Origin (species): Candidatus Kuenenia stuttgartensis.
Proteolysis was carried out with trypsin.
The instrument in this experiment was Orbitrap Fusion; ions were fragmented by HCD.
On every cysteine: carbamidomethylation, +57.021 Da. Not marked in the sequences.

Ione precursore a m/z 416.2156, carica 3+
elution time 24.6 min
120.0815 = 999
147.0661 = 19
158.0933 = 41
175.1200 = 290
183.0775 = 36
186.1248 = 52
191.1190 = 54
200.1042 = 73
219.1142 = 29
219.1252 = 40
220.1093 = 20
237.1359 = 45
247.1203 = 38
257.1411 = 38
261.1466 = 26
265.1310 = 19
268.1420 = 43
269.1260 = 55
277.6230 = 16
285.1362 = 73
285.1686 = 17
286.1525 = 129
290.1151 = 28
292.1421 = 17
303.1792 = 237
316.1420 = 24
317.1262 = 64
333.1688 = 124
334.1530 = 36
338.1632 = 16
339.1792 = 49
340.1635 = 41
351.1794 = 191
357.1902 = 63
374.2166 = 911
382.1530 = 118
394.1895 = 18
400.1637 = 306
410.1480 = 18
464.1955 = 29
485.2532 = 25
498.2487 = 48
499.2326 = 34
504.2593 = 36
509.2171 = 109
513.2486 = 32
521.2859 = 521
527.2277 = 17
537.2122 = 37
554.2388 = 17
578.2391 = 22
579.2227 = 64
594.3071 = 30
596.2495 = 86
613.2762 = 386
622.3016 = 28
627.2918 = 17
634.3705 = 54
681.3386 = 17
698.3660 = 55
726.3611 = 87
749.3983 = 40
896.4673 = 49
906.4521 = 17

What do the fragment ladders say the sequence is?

Precursor m/z 416.2156, charge 3+, neutral mass 1245.625 Da.

y ladder from the C-terminus, baseline water + proton = 19.018:
y1 175.1200: +156.1022 = R
y2 303.1792: +128.0592 = Q
y3 374.2166: +71.0374 = A
y4 521.2859: +147.0693 = F
y5 634.3705: +113.0846 = L/I
y6 749.3983: +115.0278 = D
y7 896.4673: +147.0690 = F
Subtracting the last y ion from MH+: 350.16 = residues left unassigned

Stepping through the b ions from the N-terminus, beginning from a proton (1.007):
b 351.1794: +350.1721 = residues left unassigned
b 498.2487: +147.0693 = F
b 613.2762: +115.0275 = D
b 726.3611: +113.0849 = L/I

So far the sequence reads [350.1721 Da]FDLFAQR, with masses in place of the unread parts. L = Leu or Ile.

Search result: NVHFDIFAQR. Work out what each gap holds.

350.1721: NVH, 350.170 by calculation
The whole peptide comes to 1245.625 Da, against 1245.625 measured.

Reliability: very strong
Fragment matches: 120.0815 is imm(F) | 374.2166 is y3 | 521.2859 is y4 | 613.2762 is b5 | 400.1637 is internal-HFD | 175.1200 is y1 | 303.1792 is y2 | 351.1794 is b3 | 286.1525 is y2-NH3 | 333.1688 is b3-H2O | 726.3611 is b6 | 596.2495 is b5-NH3 | 200.1042 is internal-AQ | 285.1362 is internal-HF | 357.1902 is y3-NH3 | 698.3660 is a6 | 634.3705 is y5 | 191.1190 is internal-FA-CO | 186.1248 is a2 | 896.4673 is y7 | 498.2487 is b4 | 237.1359 is internal-VH | 158.0933 is y1-NH3 | 749.3983 is y6 | 257.1411 is internal-HF-CO | 504.2593 is y4-NH3 | 334.1530 is b3-NH3 | 499.2326 is internal-VHFD | 513.2486 is internal-HFDI | 219.1142 is internal-FA | 261.1466 is y4^2+ | 285.1686 is y2-H2O